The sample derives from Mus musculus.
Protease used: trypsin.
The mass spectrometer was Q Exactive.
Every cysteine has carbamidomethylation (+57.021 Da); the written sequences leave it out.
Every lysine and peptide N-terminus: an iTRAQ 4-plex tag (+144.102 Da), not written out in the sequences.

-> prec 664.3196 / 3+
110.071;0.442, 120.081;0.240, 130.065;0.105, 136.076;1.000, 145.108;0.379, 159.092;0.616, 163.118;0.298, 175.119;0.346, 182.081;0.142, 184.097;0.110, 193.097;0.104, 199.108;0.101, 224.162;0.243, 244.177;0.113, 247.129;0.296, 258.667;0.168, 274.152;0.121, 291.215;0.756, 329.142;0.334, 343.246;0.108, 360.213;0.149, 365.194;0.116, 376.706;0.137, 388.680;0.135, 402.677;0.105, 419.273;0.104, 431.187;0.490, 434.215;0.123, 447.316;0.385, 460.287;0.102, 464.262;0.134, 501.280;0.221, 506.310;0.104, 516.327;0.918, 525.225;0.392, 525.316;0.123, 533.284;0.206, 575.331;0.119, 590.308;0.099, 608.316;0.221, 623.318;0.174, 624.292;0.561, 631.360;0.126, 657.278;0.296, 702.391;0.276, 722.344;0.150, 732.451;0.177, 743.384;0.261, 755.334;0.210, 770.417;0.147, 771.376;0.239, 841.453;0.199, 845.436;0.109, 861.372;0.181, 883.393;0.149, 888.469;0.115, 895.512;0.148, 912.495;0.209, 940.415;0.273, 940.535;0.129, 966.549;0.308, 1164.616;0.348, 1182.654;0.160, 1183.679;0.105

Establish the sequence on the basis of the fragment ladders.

Precursor record: m/z 664.3196 | charge 3+ | neutral mass 1989.937 Da.

Reading the y ions from the C-terminus, with water plus a proton (19.018) as the start:
y1 291.215: +272.197 = K(+144.10)
y2 419.273: +128.058 = Q
y3 516.327: +97.054 = P
y(n) 702.391: +186.064 = a mass that would fit W, or A + D, or E + G
y(n) 888.469: +186.078 = W
How far from the last y ion to MH+? 1102.48 = a stretch that the mass alone does not identify

The b ladder begins at 1.007 (a proton) and is read from the N-terminus:
b2 365.194: +364.187 = a mass that would fit G + Y, after taking off the terminal +144.10
b3 525.225: +160.031 = C(+57.02)
b4 624.292: +99.067 = V
b5 755.334: +131.042 = M
b6 883.393: +128.059 = Q
b7 940.415: +57.022 = G

Given the precursor mass, the b ion at 940.415 and the y ion at 888.469 break bonds that are 163.07 apart: Y

So far the sequence reads <364.187>CVMQGYW<186.064>PQK, with masses in place of the unread parts.

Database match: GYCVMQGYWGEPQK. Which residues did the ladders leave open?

The gap of 364.187 is [iTRAQ4plex]-GY, calculated 364.187.
The gap of 186.064 is GE, calculated 186.064.
Total: 1989.932 Da calculated, 1989.937 Da from the precursor.

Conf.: near certain
Annotated peaks:
136.076 imm(Y)
145.108 whole tag
159.092 imm(W)
258.667 y3²⁺
291.215 y1
365.194 b2
419.273 y2
516.327 y3
525.225 b3
624.292 b4
702.391 y5
755.334 b5
883.393 b6
888.469 y6
940.415 b7